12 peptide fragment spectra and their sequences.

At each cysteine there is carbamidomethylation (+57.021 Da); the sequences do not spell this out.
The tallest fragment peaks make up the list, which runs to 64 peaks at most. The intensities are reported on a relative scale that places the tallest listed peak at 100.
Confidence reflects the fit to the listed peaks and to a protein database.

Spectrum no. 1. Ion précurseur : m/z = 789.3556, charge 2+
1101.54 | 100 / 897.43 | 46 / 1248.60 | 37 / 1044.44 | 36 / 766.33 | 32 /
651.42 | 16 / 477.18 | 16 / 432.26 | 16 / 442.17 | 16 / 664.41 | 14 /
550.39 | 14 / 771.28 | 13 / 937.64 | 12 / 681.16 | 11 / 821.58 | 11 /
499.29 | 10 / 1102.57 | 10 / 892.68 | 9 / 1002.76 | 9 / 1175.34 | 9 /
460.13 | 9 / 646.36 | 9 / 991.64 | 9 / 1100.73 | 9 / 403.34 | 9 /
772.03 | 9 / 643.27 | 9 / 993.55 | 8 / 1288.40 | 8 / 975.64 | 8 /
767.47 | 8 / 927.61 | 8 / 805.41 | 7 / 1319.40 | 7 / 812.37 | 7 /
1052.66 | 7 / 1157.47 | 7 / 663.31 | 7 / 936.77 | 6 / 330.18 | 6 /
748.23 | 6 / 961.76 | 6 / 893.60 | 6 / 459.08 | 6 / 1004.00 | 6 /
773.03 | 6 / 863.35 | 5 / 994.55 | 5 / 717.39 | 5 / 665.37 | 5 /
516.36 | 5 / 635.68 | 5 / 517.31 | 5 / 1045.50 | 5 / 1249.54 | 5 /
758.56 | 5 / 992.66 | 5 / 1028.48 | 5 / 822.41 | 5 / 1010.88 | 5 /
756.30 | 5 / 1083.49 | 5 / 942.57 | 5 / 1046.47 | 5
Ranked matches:
1) GSNAFGFMDTFLDR (99%)
Mods: none | Elemental formula: C70H100N18O22S | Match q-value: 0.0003 | Measured neutral mass: 1576.697 Da
Labelled peaks:
y3	403.34
y4	550.39
y5	651.42
y6	766.33
y7	897.43
y8	1044.44
y9	1101.54
y10	1248.60
y12++	717.39
b4	330.18
b5	477.18
b7	681.16
b8	812.37
b10	1028.48
b11	1175.34
b12	1288.40
y9-H2O	1083.49
b5-H2O	459.08
b5-NH3	460.13
b6-H2O	516.36
b7-H2O	663.31
b7-NH3	664.41
b11-H2O	1157.47
b7-NH3 13C	665.37
y6 13C	767.47
y8 13C	1045.50
y9 13C	1102.57
y10 13C	1249.54

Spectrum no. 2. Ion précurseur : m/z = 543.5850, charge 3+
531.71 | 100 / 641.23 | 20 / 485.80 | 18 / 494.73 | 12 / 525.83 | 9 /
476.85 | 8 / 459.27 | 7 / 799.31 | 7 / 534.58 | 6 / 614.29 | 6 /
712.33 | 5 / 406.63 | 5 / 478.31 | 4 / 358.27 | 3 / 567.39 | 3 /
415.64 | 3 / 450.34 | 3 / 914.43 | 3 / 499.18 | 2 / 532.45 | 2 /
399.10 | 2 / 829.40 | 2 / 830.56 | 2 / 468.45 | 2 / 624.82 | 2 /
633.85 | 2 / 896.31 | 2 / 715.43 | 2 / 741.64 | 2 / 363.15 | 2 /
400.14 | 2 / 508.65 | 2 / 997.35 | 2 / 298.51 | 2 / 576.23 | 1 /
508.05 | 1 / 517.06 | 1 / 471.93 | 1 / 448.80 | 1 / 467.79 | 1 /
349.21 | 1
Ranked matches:
1) RELSQTDSAYDSEK (99%)
Mods: none | Elemental formula: C66H105N19O29 | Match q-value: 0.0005 | Measured neutral mass: 1627.733 Da
Labelled peaks:
y4	478.31
y5	641.23
y6	712.33
y7	799.31
y8	914.43
b3	399.10
b5	614.29
b6++	358.27
b7++	415.64
b8++	459.27
b9++	494.73
y9-H2O++	499.18
b7-H2O++	406.63
b8-H2O++	450.34
b9-H2O++	485.80
b10-H2O++	567.39

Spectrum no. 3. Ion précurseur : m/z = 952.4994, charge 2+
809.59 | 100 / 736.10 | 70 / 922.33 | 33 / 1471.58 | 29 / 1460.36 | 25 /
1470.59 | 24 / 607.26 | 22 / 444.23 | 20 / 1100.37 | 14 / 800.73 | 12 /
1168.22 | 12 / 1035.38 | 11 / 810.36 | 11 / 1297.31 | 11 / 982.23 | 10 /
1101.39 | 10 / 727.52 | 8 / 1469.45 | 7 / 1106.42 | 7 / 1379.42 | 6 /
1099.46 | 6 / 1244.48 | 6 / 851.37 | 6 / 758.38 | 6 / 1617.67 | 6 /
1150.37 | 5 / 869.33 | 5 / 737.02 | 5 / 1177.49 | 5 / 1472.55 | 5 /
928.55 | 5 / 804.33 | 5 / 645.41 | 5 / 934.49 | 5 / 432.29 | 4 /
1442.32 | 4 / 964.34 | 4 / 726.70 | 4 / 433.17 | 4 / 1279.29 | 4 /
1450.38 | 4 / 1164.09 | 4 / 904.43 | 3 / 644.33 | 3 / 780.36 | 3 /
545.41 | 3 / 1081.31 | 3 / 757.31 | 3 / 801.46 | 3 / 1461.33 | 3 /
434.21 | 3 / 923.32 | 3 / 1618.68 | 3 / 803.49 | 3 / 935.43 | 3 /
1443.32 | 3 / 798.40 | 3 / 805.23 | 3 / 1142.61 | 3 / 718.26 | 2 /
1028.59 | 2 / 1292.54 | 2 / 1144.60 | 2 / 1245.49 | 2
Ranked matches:
1) GLGLLASDAALWEYPATR (99%)
Mods: none | Elemental formula: C87H134N22O26 | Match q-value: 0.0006 | Measured neutral mass: 1902.984 Da
Labelled peaks:
y4	444.23
y5	607.26
y6	736.10
y7	922.33
y8	1035.38
y9	1106.42
y10	1177.49
y11	1292.54
y12	1379.42
y13	1450.38
b9	798.40
b10	869.33
b11	982.23
b12	1168.22
b13	1297.31
b14	1460.36
y6-H2O	718.26
b9-H2O	780.36
b10-H2O	851.37
b11-H2O	964.34
b12-H2O	1150.37
y6 13C	737.02
y7 13C	923.32
b14 13C	1461.33

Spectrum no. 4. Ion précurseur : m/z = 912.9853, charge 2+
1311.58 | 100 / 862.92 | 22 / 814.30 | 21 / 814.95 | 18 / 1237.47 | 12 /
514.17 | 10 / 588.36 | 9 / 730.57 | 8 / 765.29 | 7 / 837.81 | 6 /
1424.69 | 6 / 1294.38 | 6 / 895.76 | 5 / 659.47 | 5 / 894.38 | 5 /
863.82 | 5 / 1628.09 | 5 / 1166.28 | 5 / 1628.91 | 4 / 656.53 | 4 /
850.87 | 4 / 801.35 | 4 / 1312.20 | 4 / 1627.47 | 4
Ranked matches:
1) VMVAIPNADLAAAGQDLR (90%)
Mods: none | Elemental formula: C78H133N23O25S | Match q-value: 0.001 | Measured neutral mass: 1823.956 Da
Labelled peaks:
y5	588.36
y6	659.47
y8	801.35
y13	1311.58
y13++	656.53
y14	1424.69
b5	514.17
b13	1237.47
b9-NH3	894.38

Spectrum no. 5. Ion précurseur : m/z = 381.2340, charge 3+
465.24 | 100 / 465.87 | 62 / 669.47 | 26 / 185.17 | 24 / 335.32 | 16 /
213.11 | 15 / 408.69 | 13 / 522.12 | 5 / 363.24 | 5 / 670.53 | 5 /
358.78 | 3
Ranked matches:
1) VILFPFLHR (99%)
Mods: none | Elemental formula: C58H88N14O10 | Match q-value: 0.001 | Measured neutral mass: 1140.680 Da
Labelled peaks:
y5	669.47
y5++	335.32
y6++	408.69
y7++	465.24
y8++	522.12
b2	213.11
a2	185.17
y5 13C	670.53

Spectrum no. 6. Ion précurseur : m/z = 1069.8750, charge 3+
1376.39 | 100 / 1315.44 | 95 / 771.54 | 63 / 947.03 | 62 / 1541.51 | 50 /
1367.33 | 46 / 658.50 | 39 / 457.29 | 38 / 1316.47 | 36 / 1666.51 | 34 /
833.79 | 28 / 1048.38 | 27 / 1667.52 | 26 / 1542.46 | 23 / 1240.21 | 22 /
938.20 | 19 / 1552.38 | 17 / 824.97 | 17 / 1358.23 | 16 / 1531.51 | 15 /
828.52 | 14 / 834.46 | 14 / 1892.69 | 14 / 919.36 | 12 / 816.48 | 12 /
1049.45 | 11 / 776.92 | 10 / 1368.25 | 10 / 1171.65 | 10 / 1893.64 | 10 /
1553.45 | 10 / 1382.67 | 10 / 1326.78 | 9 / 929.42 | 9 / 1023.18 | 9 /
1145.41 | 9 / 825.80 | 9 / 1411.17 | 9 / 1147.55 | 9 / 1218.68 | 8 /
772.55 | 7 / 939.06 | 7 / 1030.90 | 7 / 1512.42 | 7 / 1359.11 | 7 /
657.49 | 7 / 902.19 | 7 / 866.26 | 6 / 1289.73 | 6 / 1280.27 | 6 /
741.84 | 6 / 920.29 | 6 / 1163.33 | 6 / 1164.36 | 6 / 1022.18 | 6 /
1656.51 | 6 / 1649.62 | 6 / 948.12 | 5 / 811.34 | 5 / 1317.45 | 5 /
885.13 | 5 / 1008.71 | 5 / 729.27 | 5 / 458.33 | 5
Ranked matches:
1) AITTGWVHPSINQFNPEPAVEFDTVPNVK (99%)
Mods: none | Elemental formula: C147H219N37O44 | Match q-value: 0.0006 | Measured neutral mass: 3206.603 Da
Labelled peaks:
y4	457.29
y8	919.36
y9	1048.38
y10	1147.55
y12	1315.44
y12++	658.50
y14	1541.51
y14++	771.54
y15++	828.52
y18++	1023.18
y21++	1171.65
y22++	1240.21
y23++	1289.73
y24++	1382.67
y25++	1411.17
y27++	1512.42
b7	729.27
b8	866.26
b11	1163.33
b14	1552.38
b14++	776.92
b15	1666.51
b15++	833.79
b17	1892.69
b17++	947.03
b19++	1030.90
b24++	1326.78
b25++	1376.39
b28++	1531.51
b15-NH3	1649.62
b15-H2O++	824.97
b17-NH3++ or b17-H2O++	938.20
b11-H2O or b21++	1145.41
b25-H2O++ or b25-NH3++	1367.33
y4 13C	458.33
y8 13C	920.29
y9 13C	1049.45
y12 13C	1316.47
y14 13C	1542.46
b14 13C	1553.45
b15 13C	1667.52
b17 13C	1893.64

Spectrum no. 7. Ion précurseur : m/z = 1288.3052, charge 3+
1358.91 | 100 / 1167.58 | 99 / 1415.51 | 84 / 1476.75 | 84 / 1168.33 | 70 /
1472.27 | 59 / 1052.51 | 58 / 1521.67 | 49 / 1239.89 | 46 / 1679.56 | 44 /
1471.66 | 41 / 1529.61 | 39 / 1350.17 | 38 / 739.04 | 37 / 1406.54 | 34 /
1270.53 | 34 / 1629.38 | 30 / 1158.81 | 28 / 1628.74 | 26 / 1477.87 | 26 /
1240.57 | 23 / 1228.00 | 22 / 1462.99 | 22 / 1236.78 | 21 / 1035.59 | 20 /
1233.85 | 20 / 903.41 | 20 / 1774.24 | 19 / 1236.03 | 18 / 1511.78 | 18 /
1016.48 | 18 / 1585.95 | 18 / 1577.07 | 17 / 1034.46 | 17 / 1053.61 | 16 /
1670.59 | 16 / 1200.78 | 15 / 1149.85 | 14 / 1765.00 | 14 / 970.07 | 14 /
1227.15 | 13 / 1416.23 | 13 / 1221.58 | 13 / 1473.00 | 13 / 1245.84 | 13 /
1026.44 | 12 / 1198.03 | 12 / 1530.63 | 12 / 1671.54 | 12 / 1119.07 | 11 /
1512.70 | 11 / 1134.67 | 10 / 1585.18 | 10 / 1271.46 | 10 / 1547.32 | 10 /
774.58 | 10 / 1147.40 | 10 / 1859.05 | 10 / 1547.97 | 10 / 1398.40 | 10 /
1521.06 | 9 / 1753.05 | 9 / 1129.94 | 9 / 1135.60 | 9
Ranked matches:
1) EAASFTSQVIIMNHPGQIGNGYAPVLDCHTSHIAVK (99%)
Mods: only the fixed ones | Elemental formula: C169H264N48O52S2 | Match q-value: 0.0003 | Measured neutral mass: 3861.894 Da
Labelled peaks:
y9	1052.51
y10	1167.58
y13	1476.75
y13++	739.04
y14	1547.97
y14++	774.58
y18++	970.07
y19++	1026.44
y21++	1119.07
y23++	1236.03
y25++	1358.91
y26++	1415.51
y27++	1471.66
y28++	1521.67
y29++	1585.18
y30++	1628.74
y31++	1679.56
y32++	1753.05
y33+++	1198.03
b10	1034.46
b11	1147.40
b14	1529.61
b27++	1406.54
b33++	1774.24
b35++	1859.05
b35+++	1239.89
b9-H2O	903.41
b10-H2O	1016.48
b14-H2O	1511.78
b33-H2O++	1765.00
b22++ or y22-H2O++	1158.81
y9 13C	1053.61
y13 13C	1477.87
b14-H2O 13C	1512.70
b14 13C	1530.63

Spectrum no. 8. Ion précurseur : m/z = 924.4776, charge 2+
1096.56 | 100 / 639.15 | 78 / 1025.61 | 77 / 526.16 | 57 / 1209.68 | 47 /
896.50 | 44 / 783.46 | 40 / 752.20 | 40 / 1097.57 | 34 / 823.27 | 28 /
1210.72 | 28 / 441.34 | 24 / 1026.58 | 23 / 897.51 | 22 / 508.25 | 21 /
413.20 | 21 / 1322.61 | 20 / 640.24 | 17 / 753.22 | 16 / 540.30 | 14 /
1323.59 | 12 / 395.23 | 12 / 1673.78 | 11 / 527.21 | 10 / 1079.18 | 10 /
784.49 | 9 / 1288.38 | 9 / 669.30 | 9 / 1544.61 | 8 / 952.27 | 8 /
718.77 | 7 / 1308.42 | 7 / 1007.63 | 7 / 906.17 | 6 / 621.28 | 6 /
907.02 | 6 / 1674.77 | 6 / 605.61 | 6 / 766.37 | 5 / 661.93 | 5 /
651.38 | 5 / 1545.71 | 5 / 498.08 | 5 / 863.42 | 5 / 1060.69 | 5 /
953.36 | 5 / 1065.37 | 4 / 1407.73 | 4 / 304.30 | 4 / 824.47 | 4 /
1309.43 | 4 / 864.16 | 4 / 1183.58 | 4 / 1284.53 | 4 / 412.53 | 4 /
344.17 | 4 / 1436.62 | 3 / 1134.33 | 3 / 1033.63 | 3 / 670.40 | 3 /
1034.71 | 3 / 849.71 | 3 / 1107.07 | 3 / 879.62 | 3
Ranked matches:
1) [-17.0265]-QATELLLAELNEVHER (99%)
Mods: cyclisation to pyroglutamate on the N-terminus | Elemental formula: C80H130N22O28 | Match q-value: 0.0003 | Measured neutral mass: 1846.941 Da
Labelled peaks:
y2	304.30
y3	441.34
y4	540.30
y5	669.30
y6	783.46
y7	896.50
y8	1025.61
y9	1096.56
y10	1209.68
y10++	605.61
y11	1322.61
y11++	661.93
b4	413.20
b5	526.16
b6	639.15
b7	752.20
b8	823.27
b13	1407.73
b14	1544.61
b15	1673.78
y5-H2O	651.38
y6-NH3	766.37
y8-H2O	1007.63
b4-H2O	395.23
b5-H2O	508.25
b6-H2O	621.28
b5 13C	527.21
b6 13C	640.24
y5 13C	670.40
b7 13C	753.22
y6 13C	784.49
y7 13C	897.51
y8 13C	1026.58
y9 13C	1097.57
y10 13C	1210.72
y11 13C	1323.59
b14 13C	1545.71
b15 13C	1674.77

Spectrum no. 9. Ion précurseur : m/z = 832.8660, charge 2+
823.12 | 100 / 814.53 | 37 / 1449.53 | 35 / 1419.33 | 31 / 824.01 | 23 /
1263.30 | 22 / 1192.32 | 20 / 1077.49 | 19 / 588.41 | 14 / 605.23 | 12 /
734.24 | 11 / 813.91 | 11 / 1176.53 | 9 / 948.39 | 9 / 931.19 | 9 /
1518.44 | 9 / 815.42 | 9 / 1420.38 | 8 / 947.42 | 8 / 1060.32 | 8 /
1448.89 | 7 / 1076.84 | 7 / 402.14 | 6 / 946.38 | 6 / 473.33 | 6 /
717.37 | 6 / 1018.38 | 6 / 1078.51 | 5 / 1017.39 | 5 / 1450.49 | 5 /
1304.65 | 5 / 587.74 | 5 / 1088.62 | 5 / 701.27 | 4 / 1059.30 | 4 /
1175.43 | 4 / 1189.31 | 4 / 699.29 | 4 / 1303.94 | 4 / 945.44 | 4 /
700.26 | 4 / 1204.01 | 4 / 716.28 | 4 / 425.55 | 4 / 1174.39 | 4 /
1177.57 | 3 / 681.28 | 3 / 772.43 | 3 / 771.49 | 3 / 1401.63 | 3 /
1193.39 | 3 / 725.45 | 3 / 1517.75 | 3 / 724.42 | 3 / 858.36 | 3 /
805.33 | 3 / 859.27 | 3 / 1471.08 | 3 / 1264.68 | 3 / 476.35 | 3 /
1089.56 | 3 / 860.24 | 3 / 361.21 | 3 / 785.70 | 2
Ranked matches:
1) SKWADEDVEEDDVK (99%)
Mods: none | Elemental formula: C70H105N17O30 | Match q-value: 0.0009 | Measured neutral mass: 1663.717 Da
Labelled peaks:
y3	361.21
y4	476.35
y5	605.23
y6	734.24
y8	948.39
y9	1077.49
y10	1192.32
y11	1263.30
y12	1449.53
y12++	725.45
b3	402.14
b4	473.33
b9	1060.32
b10	1189.31
b11	1304.65
b12	1419.33
b13	1518.44
y9-H2O	1059.30
y10-H2O	1174.39
y10-NH3	1175.43
b6-H2O	699.29
b8 or y8-NH3	931.19
y9 13C	1078.51
y10 13C	1193.39
b12 13C	1420.38
y12 13C	1450.49

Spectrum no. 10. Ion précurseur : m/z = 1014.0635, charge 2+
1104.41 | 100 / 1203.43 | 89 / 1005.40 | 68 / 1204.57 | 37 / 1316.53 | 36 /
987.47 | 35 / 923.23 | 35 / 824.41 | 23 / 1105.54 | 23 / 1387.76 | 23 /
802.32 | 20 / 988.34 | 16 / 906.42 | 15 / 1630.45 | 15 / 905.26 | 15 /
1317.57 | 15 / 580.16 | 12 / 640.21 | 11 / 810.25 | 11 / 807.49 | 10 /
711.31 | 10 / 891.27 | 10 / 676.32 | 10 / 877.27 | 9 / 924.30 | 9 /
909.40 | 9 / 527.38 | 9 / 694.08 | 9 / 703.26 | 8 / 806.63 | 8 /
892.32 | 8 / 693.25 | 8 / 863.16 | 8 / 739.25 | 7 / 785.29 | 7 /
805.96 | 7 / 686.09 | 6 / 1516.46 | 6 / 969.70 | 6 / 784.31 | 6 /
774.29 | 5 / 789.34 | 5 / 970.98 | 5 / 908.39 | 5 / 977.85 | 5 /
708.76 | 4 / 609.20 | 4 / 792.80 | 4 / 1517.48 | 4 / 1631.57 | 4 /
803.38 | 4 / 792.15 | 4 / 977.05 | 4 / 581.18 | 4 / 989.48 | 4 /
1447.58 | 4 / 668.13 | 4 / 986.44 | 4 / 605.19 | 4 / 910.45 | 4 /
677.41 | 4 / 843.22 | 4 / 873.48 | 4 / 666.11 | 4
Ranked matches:
1) LPSVNEAIVVPTQVNYVGK (99%)
Mods: none | Elemental formula: C92H151N23O28 | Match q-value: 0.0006 | Measured neutral mass: 2026.112 Da
Labelled peaks:
y5	580.16
y8	908.39
y9	1005.40
y10	1104.41
y11	1203.43
y12	1316.53
y13	1387.76
y15	1630.45
y17++	909.40
b6	640.21
b7	711.31
b8	824.41
b9	923.23
b14	1447.58
y7-H2O	789.34
y8-NH3	891.27
b7-H2O	693.25
b9-H2O	905.26
b9-NH3	906.42
b7-NH3 or y13++	694.08
y7 or b8-NH3	807.49
y5 13C	581.18
b9 13C	924.30
y10 13C	1105.54
y11 13C	1204.57
y12 13C	1317.57
y15 13C	1631.57

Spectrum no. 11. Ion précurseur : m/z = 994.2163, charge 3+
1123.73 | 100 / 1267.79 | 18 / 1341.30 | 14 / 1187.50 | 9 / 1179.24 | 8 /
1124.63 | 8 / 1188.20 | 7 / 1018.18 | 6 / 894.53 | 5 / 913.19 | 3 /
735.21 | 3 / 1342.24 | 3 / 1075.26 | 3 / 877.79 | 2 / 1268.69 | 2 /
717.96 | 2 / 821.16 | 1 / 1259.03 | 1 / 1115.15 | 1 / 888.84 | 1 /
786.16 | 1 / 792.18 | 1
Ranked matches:
1) WLFCQPNPIALNTALAQLGVVRPVFR (90%)
Mods: only the fixed ones | Elemental formula: C139H218N38O33S | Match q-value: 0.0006 | Measured neutral mass: 2979.627 Da
Labelled peaks:
y16++	877.79
y17++	913.19
y20++	1075.26
y21++	1123.73
y22++	1187.50
y23++	1267.79
y24++	1341.30
y24+++	894.53
b5	735.21

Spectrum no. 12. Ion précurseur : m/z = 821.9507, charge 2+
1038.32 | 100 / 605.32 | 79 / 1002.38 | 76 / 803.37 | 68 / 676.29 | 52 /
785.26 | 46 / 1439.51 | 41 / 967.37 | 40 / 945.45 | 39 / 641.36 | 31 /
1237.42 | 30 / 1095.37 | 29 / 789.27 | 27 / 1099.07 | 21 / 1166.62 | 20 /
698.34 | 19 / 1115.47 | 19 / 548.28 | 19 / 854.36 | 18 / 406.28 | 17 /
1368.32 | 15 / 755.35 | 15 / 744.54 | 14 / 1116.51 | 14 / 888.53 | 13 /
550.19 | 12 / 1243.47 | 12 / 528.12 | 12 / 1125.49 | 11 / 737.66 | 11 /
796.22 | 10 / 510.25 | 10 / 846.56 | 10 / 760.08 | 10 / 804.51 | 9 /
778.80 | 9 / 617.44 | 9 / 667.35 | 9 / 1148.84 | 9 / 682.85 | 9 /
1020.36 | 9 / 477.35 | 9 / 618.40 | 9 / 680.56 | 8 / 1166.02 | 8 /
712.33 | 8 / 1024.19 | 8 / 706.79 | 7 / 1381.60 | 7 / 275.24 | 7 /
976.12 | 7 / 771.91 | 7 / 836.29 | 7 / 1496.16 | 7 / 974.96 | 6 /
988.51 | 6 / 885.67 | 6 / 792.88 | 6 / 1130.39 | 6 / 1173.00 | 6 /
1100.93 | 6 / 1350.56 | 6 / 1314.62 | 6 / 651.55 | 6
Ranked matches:
1) SAAVAGAIGGVLAGAAMAGK (99%)
Mods: none | Elemental formula: C70H123N21O22S | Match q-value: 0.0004 | Measured neutral mass: 1641.887 Da
Labelled peaks:
y3	275.24
y4	406.28
y5	477.35
y6	548.28
y7	605.32
y8	676.29
y9	789.27
y10	888.53
y11	945.45
y12	1002.38
y13	1115.47
y15	1243.47
y16	1314.62
b7	528.12
b8	641.36
b9	698.34
b10	755.35
b11	854.36
b12	967.37
b13	1038.32
b14	1095.37
b15	1166.62
b16	1237.42
b18	1439.51
b7-H2O	510.25
b11-H2O	836.29
b13-H2O	1020.36
b17-H2O	1350.56
y13 13C	1116.51

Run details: Material from Oryza sativa was analysed. Shotgun proteogenomics of undifferentiated cultured rice cells to build a proteome database that maps peptides to the rice genome and finds novel gene features. Tryptic digests were analysed unfractionated or after strong cation exchange or isoelectric focusing fractionation. Tryptic digests of cultured rice cell proteins, optionally fractionated by SCX or IEF; nanoLC-MS/MS on an LTQ Orbitrap hybrid ion trap-orbitrap. Protein cleavage by trypsin. Acquisition instrument: LTQ Orbitrap. Fragments were measured at unit resolution, so match them within 0.5 m/z.